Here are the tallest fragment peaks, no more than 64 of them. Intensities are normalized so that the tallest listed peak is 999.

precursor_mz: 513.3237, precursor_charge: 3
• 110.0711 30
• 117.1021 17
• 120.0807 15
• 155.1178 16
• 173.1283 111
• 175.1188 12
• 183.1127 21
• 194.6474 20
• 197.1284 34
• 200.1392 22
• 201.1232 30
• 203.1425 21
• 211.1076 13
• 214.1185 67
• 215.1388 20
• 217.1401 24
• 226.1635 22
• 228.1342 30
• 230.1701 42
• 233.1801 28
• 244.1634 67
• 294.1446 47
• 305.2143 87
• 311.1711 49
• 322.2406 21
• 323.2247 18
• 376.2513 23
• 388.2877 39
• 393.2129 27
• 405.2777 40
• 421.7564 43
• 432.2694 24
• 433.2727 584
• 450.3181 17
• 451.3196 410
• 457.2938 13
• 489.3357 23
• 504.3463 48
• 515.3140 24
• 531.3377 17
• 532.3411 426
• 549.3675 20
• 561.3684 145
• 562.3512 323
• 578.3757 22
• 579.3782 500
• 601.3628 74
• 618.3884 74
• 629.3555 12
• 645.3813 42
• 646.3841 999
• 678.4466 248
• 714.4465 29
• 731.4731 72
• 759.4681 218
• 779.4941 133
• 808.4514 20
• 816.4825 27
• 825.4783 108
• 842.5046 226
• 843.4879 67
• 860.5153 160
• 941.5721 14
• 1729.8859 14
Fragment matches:
internal TV-CO: 173.1283
internal TV-H2O: 183.1127
internal IT-H2O: 197.1284
internal NI-CO: 200.1392
internal TV: 201.1232
internal VN: 214.1185
internal IT: 215.1388
y1^2: 226.1635
internal NI: 228.1342
tag ion: 305.2143
a1: 405.2777
b1: 433.2727
y1: 451.3196
a2: 504.3463
b2-NH3: 515.3140
b2: 532.3411
y2-H2O: 561.3684
y2-NH3: 562.3512
y2: 579.3782
a3: 618.3884
b3-NH3: 629.3555
b3: 646.3841
y3: 678.4466
a4: 731.4731
b4: 759.4681
y4: 779.4941
b5-H2O: 842.5046
b5-NH3: 843.4879
b5: 860.5153
b6-H2O: 941.5721
Ranked matches:
- (tmtpro)-QVNITVQK(tmtpro) (prob. 99%)
Elemental formula: C56[13C]14H122N14[15N]4O19
Calculated monoisotopic mass: 1536.9485 Da
Precursor mass error: +0.5 ppm
Matched intensity: 83%
Bond coverage: 7 of 7
Source protein: Very-long-chain (3R)-3-hydroxyacyl-CoA dehydratase (Hacd3, A6J5D7)
Protein positions: 77-84

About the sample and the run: The sample originates from Rattus norvegicus. Conditions of this sample: material: hippocampus; time: aged (70 weeks old at start); tmt mix: ethanol gavage and water gavage rats; fraction: 11. The digesting enzyme was trypsin. Mass spectrometer used: Q Exactive HF.